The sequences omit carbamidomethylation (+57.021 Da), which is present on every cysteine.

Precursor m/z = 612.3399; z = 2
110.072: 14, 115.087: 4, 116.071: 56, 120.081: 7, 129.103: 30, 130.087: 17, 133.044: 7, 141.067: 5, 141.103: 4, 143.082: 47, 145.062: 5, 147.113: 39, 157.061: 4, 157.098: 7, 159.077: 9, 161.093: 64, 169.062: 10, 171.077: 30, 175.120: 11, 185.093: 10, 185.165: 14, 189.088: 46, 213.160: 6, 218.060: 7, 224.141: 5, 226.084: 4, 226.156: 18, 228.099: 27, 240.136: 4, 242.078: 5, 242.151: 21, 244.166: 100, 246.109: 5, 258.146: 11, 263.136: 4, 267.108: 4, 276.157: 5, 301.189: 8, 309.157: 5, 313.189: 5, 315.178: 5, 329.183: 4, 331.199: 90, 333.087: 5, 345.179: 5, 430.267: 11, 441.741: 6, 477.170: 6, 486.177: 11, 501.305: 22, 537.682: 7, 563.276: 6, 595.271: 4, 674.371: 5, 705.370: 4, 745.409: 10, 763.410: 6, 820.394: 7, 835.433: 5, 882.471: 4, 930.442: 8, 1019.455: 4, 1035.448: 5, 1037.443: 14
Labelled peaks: 147.113 is y1; 129.103 is y1-H2O; 130.087 is y1-NH3; 110.072 is Imm-H; 185.165 is a2; 258.146 is y2-H2O; 745.409 is y7; 213.160 is b2; 441.741 is y8++; 835.433 is b8; 276.157 is y2; 674.371 is y6; 882.471 is y8
Match: VIEHAVADLEK 0.90
Calculated monoisotopic mass: 1222.6558 Da
Neutral mass: 1222.665 Da
Residues whose order the peaks leave open: V1-I2, V6-D8

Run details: The protease here was trypsin. Data were collected with HCD fragmentation on Q Exactive HF-X.